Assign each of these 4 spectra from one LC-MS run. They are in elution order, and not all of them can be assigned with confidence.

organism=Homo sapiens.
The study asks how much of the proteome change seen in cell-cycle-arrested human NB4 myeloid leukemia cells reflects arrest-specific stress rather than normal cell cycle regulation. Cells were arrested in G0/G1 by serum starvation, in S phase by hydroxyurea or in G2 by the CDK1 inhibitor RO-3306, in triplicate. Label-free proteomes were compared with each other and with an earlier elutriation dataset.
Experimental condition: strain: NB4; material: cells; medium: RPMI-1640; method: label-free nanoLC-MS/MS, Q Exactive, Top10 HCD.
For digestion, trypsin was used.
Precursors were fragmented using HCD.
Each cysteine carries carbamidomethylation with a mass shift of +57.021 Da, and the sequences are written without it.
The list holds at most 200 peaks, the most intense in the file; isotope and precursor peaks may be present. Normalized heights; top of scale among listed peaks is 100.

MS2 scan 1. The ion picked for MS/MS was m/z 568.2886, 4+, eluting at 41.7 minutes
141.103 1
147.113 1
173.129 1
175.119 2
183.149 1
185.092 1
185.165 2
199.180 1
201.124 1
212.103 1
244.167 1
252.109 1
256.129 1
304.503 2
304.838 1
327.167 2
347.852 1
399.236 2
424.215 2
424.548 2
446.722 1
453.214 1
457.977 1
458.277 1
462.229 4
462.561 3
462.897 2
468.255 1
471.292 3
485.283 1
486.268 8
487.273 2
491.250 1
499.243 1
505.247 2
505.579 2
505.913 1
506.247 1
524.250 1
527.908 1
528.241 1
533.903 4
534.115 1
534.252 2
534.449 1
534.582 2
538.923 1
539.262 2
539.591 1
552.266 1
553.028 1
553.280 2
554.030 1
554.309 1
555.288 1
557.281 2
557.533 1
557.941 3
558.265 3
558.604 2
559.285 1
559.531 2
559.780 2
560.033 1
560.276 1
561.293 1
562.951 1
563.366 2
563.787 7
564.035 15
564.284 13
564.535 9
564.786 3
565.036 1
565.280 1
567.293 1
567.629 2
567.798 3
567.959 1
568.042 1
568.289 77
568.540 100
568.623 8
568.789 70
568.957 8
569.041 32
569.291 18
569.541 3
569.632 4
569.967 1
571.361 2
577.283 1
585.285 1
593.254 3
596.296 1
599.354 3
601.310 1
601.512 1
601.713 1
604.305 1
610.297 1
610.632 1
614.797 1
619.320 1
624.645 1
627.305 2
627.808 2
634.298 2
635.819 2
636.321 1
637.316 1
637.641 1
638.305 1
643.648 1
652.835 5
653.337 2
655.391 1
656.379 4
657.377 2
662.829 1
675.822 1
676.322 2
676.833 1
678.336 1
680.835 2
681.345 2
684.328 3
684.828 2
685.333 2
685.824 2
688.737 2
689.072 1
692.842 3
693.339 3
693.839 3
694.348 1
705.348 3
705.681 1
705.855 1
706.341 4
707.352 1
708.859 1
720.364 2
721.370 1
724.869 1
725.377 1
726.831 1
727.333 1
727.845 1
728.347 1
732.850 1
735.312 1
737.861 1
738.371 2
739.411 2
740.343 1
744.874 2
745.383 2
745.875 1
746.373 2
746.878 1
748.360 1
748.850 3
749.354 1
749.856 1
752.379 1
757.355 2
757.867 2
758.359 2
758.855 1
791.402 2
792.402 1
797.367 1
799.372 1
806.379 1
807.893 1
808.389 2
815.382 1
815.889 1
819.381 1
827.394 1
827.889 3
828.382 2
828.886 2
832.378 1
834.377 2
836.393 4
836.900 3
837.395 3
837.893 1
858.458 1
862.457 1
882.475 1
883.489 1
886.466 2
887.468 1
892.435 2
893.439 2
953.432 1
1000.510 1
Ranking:
* RLQ[Deamidated]SIGTENTEENRRFYR 99%
Mass error: +2.3 ppm; Matched intensity: 69%; Protein's organism: Homo sapiens
Labelled peaks: 568.540 (prec^4 M+1); 568.289 (prec^4); 568.789 (prec^4 M+2); 569.041 (prec^4 M+3); 564.035 (prec-NH3^4); 564.284 (prec-NH3^4 M+1); 564.535 (prec-NH3^4 M+2); 486.268 (b(4)); 563.787 (prec-H2O^4); 836.393 (y(13)^2); 656.379 (b(6)); 462.229 (y(10)^3); 836.900 (y(13)^2 M+1); 827.889 (y(13)-NH3^2); 693.339 (y(10)^2 M+1); 748.850 (y(11)-NH3^2); 684.328 (y(10)-NH3^2); 564.786 (prec-NH3^4 M+3); 692.842 (y(10)^2); 705.348 (y(17)^3); 837.395 (y(13)^2 M+2); 462.561 (y(10)^3 M+1); 599.354 (b(5)); 693.839 (y(10)^2 M+2); 557.941 (y(13)^3); 175.119 (y(1)); 684.828 (y(10)-NH3^2 M+1); 424.215 (y(9)^3); 757.355 (y(11)^2); 424.548 (y(9)^3 M+1); 635.819 (y(9)^2); 505.247 (y(11)^3); 571.361 (a(5)); 685.333 (y(10)-NH3^2 M+2); 505.579 (y(11)^3 M+1); 539.262 (y(12)^3 M+1); 304.503 (y(6)^3); 808.389 (y(12)^2 M+1); 627.305 (y(9)-NH3^2); 886.466 (b(8)); 657.377 (b(6) M+1); 487.273 (b(4) M+1); 399.236 (b(3)); 462.897 (y(10)^3 M+2); 739.411 (b(7)-H2O); 627.808 (y(9)-NH3^2 M+1); 807.893 (y(12)^2); 468.255 (b(4)-H2O); 538.923 (y(12)^3); 749.354 (y(11)-NH3^2 M+1); 815.889 (b(14)^2 M+1); 806.379 (b(14)-H2O^2); 799.372 (y(12)-NH3^2); 585.285 (y(8)^2); 815.382 (b(14)^2); 539.591 (y(12)^3 M+2); 749.856 (y(11)-NH3^2 M+2); 173.129 (internal SI-CO); 624.645 (y(15)^3); 705.681 (y(17)^3 M+1); 728.347 (b(13)-H2O^2); 887.468 (b(8) M+1); 827.394 (y(13)-H2O^2); 837.893 (y(13)^2 M+3); 506.247 (y(11)^3 M+3); 304.838 (y(6)^3 M+1); 636.321 (y(9)^2 M+1); 1000.510 (b(9)); 505.913 (y(11)^3 M+2); 748.360 (y(11)-H2O^2); 201.124 (internal SI)

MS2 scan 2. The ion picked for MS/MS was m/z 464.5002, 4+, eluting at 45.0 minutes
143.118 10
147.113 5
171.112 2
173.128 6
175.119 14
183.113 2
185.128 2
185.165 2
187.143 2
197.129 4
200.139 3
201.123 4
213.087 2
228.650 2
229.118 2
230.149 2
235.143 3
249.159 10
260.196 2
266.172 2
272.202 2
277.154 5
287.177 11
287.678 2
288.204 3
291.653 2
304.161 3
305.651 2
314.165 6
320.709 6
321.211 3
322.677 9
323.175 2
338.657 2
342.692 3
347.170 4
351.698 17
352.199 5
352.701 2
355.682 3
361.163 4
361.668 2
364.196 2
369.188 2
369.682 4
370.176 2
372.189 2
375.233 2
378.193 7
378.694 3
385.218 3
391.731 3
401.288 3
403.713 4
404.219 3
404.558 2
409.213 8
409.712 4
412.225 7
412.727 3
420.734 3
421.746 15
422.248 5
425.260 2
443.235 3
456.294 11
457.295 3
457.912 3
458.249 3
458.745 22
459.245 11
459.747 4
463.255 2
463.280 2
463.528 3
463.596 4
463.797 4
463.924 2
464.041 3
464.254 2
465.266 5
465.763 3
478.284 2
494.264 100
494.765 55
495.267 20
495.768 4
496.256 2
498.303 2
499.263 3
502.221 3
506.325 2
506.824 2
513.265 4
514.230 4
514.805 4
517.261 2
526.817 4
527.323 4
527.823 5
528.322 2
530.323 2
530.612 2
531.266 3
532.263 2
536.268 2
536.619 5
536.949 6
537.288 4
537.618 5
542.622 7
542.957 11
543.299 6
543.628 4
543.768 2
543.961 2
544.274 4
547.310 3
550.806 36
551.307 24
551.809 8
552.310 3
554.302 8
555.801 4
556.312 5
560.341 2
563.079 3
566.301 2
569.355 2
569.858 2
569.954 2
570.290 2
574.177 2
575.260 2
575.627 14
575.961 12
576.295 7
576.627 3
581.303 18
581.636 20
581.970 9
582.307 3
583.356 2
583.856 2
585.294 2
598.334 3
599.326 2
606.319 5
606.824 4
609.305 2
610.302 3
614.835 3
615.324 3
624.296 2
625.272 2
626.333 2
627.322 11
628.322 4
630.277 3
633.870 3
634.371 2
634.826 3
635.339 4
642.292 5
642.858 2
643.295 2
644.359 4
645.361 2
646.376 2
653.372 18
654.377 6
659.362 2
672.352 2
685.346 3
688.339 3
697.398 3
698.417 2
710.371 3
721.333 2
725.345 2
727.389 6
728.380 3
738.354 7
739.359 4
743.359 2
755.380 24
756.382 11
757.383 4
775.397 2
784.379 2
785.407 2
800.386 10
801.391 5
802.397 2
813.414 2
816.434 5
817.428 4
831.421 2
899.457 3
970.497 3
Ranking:
* LN[Deamidated]RQNQIAVDEIRER 90%
* LNRQ[Deamidated]NQIAVDEIRER 5%
Positional isomers that this scan does not fully resolve.
Mass error: +0.5 ppm; Matched intensity: 54%; Protein's organism: Homo sapiens
Labelled peaks (first sequence): 494.264 (y(8)^2); 494.765 (y(8)^2 M+1); 550.806 (y(9)^2); 755.380 (b(6)); 551.307 (y(9)^2 M+1); 458.745 (y(7)^2); 495.267 (y(8)^2 M+2); 581.636 (y(14)^3 M+1); 581.303 (y(14)^3); 351.698 (y(5)^2); 175.119 (y(1)); 287.177 (y(4)^2); 459.245 (y(7)^2 M+1); 627.322 (b(5)); 756.382 (b(6) M+1); 542.957 (y(13)^3); 800.386 (y(6)-NH3); 143.118 (internal AV-CO); 581.970 (y(14)^3 M+2); 409.213 (y(6)^2); 551.809 (y(9)^2 M+2); 378.193 (b(6)^2); 738.354 (b(6)-NH3); 314.165 (b(5)^2); 727.389 (a(6)); 352.199 (y(5)^2 M+1); 801.391 (y(6)-NH3 M+1); 606.319 (y(10)-NH3^2); 409.712 (y(6)^2 M+1); 757.383 (b(6) M+2); 495.768 (y(8)^2 M+3); 606.824 (y(10)-NH3^2 M+1); 628.322 (b(5) M+1); 459.747 (y(7)^2 M+2); 739.359 (b(6)-NH3 M+1); 369.682 (b(6)-NH3^2); 201.123 (a(2)); 443.235 (y(3)-NH3); 899.457 (y(7)-NH3); 970.497 (y(8)-NH3); 582.307 (y(14)^3 M+3); 342.692 (y(5)-H2O^2); 552.310 (y(9)^2 M+3); 614.835 (y(10)^2); 304.161 (y(2)); 385.218 (b(3)); 378.694 (b(6)^2 M+1); 305.651 (b(5)-NH3^2); 599.326 (a(5)); 171.112 (internal AV); 287.678 (y(4)^2 M+1); 609.305 (b(5)-H2O); 369.188 (b(6)-H2O^2); 229.118 (b(2)); 496.256 (b(4)-NH3); 185.128 (internal IA); 802.397 (y(6)-NH3 M+2); 352.701 (y(5)^2 M+2)

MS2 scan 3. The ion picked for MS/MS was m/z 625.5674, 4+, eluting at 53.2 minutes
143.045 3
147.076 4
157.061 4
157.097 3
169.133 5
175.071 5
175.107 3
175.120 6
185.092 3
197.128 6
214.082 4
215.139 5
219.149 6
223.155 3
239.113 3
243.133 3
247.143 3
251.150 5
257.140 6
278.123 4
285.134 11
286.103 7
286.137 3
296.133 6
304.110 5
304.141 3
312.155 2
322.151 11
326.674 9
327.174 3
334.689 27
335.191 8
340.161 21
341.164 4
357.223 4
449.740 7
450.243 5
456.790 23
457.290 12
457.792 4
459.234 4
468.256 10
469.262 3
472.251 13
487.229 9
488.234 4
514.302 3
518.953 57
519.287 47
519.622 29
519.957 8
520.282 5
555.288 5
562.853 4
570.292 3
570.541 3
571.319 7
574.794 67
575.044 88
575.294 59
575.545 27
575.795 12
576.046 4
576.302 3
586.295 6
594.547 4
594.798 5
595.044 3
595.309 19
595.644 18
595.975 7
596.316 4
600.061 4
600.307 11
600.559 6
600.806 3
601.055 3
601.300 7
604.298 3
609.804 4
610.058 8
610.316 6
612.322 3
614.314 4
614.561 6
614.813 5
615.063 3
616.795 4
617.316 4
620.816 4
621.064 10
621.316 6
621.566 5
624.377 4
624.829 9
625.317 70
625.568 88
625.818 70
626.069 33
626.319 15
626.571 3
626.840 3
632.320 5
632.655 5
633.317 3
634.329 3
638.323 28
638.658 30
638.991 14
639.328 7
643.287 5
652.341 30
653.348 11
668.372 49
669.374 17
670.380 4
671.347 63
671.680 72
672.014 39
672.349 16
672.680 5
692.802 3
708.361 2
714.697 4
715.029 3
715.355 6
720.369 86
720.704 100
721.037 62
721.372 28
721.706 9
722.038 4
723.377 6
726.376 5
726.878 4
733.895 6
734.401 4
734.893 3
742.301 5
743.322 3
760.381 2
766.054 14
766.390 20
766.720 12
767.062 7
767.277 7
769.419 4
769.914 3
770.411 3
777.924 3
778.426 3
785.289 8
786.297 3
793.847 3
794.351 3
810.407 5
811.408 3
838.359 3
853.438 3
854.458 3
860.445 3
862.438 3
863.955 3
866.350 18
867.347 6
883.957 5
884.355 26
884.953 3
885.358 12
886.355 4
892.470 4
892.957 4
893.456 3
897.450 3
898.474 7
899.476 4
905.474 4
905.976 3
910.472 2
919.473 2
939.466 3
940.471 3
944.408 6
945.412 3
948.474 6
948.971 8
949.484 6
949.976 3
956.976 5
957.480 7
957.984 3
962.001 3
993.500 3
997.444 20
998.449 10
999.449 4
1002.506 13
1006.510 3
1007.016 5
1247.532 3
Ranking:
* TTHFVEGGDAGNREDQINRLIR picked at isotope +1 70%
* TTHFVEGGDAGN[Deamidated]REDQINRLIR 10%
* other 20%
Labelled peaks (first sequence): 720.704 (y(19)^3 M+1); 575.044 (y(20)^4 M+1); 625.568 (prec^4 M+1); 720.369 (y(19)^3); 671.680 (y(18)^3 M+1); 625.818 (prec^4 M+2); 625.317 (prec^4); 574.794 (y(20)^4); 671.347 (y(18)^3); 721.037 (y(19)^3 M+2); 575.294 (y(20)^4 M+2); 518.953 (y(13)^3); 519.287 (y(13)^3 M+1); 672.014 (y(18)^3 M+2); 626.069 (prec^4 M+3); 638.658 (y(17)^3 M+1); 519.622 (y(13)^3 M+2); 721.372 (y(19)^3 M+3); 638.323 (y(17)^3); 575.545 (y(20)^4 M+3); 456.790 (y(7)^2); 340.161 (b(3)); 766.390 (y(20)^3 M+1); 997.444 (b(10)-H2O); 595.309 (y(16)^3); 595.644 (y(16)^3 M+1); 672.349 (y(18)^3 M+3); 766.054 (y(20)^3); 638.991 (y(17)^3 M+2); 766.720 (y(20)^3 M+2); 457.290 (y(7)^2 M+1); 322.151 (b(3)-H2O); 998.449 (b(10)-H2O M+1); 621.064 (prec-NH3^4); 487.229 (b(4)); 948.971 (y(17)-NH3^2 M+1); 519.957 (y(13)^3 M+3); 595.975 (y(16)^3 M+2); 767.062 (y(20)^3 M+3); 639.328 (y(17)^3 M+3); 957.480 (y(17)^2 M+1); 621.316 (prec-NH3^4 M+1); 175.120 (y(1)); 586.295 (b(5)); 944.408 (b(9)); 733.895 (y(12)-NH3^2); 948.474 (y(17)-NH3^2); 621.566 (prec-NH3^4 M+2); 956.976 (y(17)^2); 1007.016 (y(18)^2 M+1); 459.234 (a(4)); 488.234 (b(4) M+1); 457.792 (y(7)^2 M+2); 620.816 (prec-H2O^4); 999.449 (b(10)-H2O M+2); 769.419 (y(13)-NH3^2); 734.401 (y(12)-NH3^2 M+1); 341.164 (b(3) M+1); 778.426 (y(13)^2 M+1); 777.924 (y(13)^2); 769.914 (y(13)-NH3^2 M+1); 957.984 (y(17)^2 M+2); 793.847 (b(15)^2); 175.107 (a(2)); 945.412 (b(9) M+1); 770.411 (y(13)-NH3^2 M+2); 1006.510 (y(18)^2); 185.092 (b(2)-H2O); 794.351 (b(15)^2 M+1); 863.955 (y(15)^2); 514.302 (y(8)^2); 286.137 (internal VEG)

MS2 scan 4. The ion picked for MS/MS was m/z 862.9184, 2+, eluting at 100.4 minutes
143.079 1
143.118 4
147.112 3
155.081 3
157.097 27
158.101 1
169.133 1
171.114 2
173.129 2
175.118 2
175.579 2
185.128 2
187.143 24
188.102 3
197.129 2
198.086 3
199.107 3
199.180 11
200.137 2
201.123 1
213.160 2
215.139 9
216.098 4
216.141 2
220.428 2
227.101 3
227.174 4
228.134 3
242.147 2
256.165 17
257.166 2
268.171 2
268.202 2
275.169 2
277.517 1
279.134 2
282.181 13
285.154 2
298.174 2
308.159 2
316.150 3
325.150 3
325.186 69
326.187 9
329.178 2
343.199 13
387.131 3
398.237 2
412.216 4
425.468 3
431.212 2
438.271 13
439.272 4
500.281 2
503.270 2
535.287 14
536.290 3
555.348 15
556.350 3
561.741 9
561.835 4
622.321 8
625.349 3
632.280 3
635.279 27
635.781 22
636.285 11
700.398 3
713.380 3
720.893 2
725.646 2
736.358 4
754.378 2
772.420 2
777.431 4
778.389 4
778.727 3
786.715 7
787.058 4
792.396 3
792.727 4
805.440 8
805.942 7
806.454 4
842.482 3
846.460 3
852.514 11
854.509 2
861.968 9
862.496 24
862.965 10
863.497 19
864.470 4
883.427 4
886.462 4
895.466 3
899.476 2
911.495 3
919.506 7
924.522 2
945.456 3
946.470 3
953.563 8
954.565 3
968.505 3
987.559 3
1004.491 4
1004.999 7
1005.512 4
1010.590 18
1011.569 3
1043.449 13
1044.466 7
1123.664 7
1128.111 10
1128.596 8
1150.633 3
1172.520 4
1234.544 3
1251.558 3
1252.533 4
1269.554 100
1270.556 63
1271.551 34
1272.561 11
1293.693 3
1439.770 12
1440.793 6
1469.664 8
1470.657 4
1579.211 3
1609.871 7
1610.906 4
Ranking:
* [Carbamyl]-IVSLPECFNSPYGAK 99%
Mass error: -1.0 ppm; Matched intensity: 51%; Protein's organism: Homo sapiens
Labelled peaks: 1269.554 (y(11)); 325.186 (b(3)-H2O); 1270.556 (y(11) M+1); 1271.551 (y(11) M+2); 157.097 (b(1)); 635.279 (y(11)^2); 635.781 (y(11)^2 M+1); 256.165 (b(2)); 535.287 (y(5)); 438.271 (b(4)-H2O); 1043.449 (y(9)); 343.199 (b(3)); 1272.561 (y(11) M+3); 636.285 (y(11)^2 M+2); 326.187 (b(3)-H2O M+1); 1469.664 (y(13)); 622.321 (y(6)); 883.427 (y(8)); 736.358 (y(7)); 1470.657 (y(13) M+1); 1252.533 (y(11)-NH3); 439.272 (b(4)-H2O M+1); 536.290 (y(5) M+1); 387.131 (internal PEC); 227.101 (internal PE); 199.107 (internal PE-CO); 147.112 (y(1)); 1251.558 (y(11)-H2O); 275.169 (y(3)); 257.166 (b(2) M+1); 298.174 (internal SLP); 200.137 (y(2)-H2O); 158.101 (b(1) M+1); 201.123 (y(2)-NH3)